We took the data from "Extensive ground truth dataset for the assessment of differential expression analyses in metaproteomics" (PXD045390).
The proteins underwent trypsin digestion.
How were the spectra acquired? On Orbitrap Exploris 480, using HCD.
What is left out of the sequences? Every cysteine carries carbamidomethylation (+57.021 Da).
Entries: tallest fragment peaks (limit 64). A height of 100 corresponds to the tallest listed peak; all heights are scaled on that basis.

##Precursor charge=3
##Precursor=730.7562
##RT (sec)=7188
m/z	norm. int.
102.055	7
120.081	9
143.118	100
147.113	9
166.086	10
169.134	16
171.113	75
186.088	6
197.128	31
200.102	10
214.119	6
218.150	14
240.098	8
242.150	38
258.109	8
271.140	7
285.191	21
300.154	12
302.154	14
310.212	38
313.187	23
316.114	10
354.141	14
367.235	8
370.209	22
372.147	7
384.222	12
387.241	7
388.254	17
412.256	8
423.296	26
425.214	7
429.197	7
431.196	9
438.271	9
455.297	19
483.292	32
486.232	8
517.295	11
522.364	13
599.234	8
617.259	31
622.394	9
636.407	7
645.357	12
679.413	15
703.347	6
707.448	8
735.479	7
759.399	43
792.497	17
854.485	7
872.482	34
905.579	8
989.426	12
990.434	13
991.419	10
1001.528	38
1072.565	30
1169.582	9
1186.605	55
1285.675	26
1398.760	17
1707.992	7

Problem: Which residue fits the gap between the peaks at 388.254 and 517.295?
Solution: The gap equals 129.041 and corresponds to glutamate (E), which has a residue mass of 129.043.

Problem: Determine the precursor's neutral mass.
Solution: By the relation M = (m/z − 1.00728) × 3, M is 2189.247 Da.

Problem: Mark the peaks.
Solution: 102.055 E immonium, 143.118 a2, 147.113 y1, 169.134 int PV-28, 171.113 b2, 186.088 int NA, 197.128 int PV, 200.102 int AAG, 214.119 int VN, 218.150 y2, 240.098 int QE-18, 242.150 b3, 258.109 int QE, 285.191 a4, 300.154 int EGL, 310.212 int IPV, 313.187 b4, 367.235 int GIPV, 370.209 b5, 388.254 y4, 423.296 int IPVI, 455.297 a6, 483.292 b6, 517.295 y5, 522.364 int PVILV, 636.407 int PVILVN, 645.357 y6, 679.413 b8, 759.399 y7, 792.497 b9, 854.485 y16^2, 872.482 y8, 905.579 b10, 1001.528 y9, 1072.565 y10, 1169.582 y11-17, 1186.605 y11, 1285.675 y12, 1398.760 y13

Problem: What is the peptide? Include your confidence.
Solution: AVAAGIPVILVNAEINQEGLAK - 99%

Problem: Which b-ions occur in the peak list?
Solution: b2, b3, b4, b5, b6, b8, b9 and b10.

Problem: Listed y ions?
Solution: y1, y2, y4, y5, y6, y7, y8, y9, y10, y11, y12, y13 and y16.

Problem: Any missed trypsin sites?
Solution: The peptide contains none.